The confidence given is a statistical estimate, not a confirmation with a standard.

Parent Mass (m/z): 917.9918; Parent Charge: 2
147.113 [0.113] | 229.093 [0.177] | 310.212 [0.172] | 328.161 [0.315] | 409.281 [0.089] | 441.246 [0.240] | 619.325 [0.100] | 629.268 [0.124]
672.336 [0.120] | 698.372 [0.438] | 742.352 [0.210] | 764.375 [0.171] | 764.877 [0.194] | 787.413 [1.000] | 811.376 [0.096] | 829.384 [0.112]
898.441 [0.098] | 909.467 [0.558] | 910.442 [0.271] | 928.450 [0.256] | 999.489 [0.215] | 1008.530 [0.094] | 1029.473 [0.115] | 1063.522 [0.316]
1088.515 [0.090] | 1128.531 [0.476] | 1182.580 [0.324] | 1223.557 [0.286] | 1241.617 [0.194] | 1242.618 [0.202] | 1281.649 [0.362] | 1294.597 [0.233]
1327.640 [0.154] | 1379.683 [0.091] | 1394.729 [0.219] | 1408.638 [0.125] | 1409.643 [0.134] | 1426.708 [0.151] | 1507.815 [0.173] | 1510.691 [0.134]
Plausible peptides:
1) NNVLIVC[Propionamide]VPNPPIDEK, fairly confident, 90%
Theoretical neutral mass: 1833.9659 Da | Mass error: +1.7 ppm | Explained intensity: 34% | Bond coverage: 9 of 15 | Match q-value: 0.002 | From protein: Nuclear pore complex protein Nup50 (NUP50, Q9UKX7)
Labelled peaks:
147.113,y1
698.372,y6
909.467,y8
1008.530,y9
1182.580,y10
1281.649,y11
1394.729,y12
1507.815,y13
229.093,b2
328.161,b3
441.246,b4

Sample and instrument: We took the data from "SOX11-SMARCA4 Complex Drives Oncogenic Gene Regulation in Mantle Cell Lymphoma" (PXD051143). The sample material stems from Homo sapiens. The sample: strain: JVM2; material: nuclear protein extract; genotype: BioID2 only (control); treatment: doxycycline 0.1 ug/mL and biotin 50 uM; time: 24 h; extract: streptavidin pull-down of biotinylated proteins. Proteolysis: trypsin. Data were collected with HCD fragmentation on Orbitrap Fusion Lumos.